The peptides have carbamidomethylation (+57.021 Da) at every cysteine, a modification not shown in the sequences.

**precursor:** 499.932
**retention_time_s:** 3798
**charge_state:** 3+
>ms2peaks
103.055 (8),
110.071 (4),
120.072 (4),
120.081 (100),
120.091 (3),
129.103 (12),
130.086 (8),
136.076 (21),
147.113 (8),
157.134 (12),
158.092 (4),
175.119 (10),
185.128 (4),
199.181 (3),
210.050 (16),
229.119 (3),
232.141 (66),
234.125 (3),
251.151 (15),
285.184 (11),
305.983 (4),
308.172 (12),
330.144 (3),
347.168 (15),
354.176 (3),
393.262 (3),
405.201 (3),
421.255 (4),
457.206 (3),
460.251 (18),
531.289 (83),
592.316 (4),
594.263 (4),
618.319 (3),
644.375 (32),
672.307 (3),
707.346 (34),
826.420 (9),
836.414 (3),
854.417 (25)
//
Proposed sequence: LHGIGNDFIAIDGR 0.99
Elemental formula: C66H104N20O20 | Calculated mass: 1496.7736 Da | Backbone bonds with an ion: 11 of 13 | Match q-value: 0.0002 | From protein: Diaminopimelate epimerase (dapF, Q182T1) | Position in protein: 6-19 | Taxon: Clostridioides difficile | Precursor neutral mass: 1496.774 Da
Interpreted peaks: 120.081 is immonium F; 531.289 is y5; 232.141 is y2; 707.346 is b7; 644.375 is y6; 854.417 is b8; 460.251 is y4; 347.168 is y3; 251.151 is b2; 308.172 is b3; 157.134 is int(IA-CO); 175.119 is y1; 826.420 is a8; 185.128 is int(IA); 421.255 is b4; 592.316 is b6; 158.092 is y1-NH3; 110.071 is immonium H; 836.414 is b8-H2O; 354.176 is b7 2+; 229.119 is int(ID); 393.262 is a4; 330.144 is y3-NH3

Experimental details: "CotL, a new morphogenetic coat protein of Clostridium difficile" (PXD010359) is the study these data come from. Sample: Clostridioides difficile 630. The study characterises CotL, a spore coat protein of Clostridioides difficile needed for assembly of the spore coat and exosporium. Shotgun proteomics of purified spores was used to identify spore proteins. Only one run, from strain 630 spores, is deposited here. Sample details: strain: 630; material: spores; extract: total spore proteins, urea 8 M. Protease used: trypsin. The instrument was Q Exactive HF, and the fragmentation method was HCD.